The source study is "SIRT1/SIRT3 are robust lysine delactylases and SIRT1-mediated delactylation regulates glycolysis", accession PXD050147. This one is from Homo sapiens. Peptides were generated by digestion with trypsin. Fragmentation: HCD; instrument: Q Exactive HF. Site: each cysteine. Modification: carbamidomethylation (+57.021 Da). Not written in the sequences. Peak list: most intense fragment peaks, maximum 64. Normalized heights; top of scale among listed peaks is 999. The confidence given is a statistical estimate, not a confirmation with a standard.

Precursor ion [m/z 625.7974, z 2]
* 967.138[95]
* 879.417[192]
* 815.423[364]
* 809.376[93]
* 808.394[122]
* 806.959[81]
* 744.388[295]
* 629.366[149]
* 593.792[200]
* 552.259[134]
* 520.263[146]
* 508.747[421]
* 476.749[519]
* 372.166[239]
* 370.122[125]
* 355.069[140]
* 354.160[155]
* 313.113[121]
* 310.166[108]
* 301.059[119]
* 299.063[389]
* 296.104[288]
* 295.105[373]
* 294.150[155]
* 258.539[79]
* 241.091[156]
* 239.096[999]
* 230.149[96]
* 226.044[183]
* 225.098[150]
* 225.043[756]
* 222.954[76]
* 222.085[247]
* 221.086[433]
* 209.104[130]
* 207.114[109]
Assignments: a2 at 207.11; y2-CH4SO at 230.15; y2 at 294.15; b3-H2O at 354.16; b3 at 372.17; y8-CH4SO^2 at 476.75; y8^2 at 508.75; y9-CH4SO^2 at 520.26; y9^2 at 552.26; precursor-CH4SO^2 at 593.79; y5-CH4SO at 629.37; y6-CH4SO at 744.39; y6 at 808.39; y7-CH4SO at 815.42; y7 at 879.42
Top candidate: FSHADAQK(+72.02)M(+15.99)K
How sure: 0.85
Alternatives: another sequence or form, 0.15
Modifications: lactylation on K8 and oxidation on M9; Precursor mass error: +3.3 ppm; Matched intensity: 39%; Backbone bonds with an ion: 5 of 9; Species: Homo sapiens; Precursor neutral mass: 1249.580 Da; Order taken from the database: D5-K8, M9-K10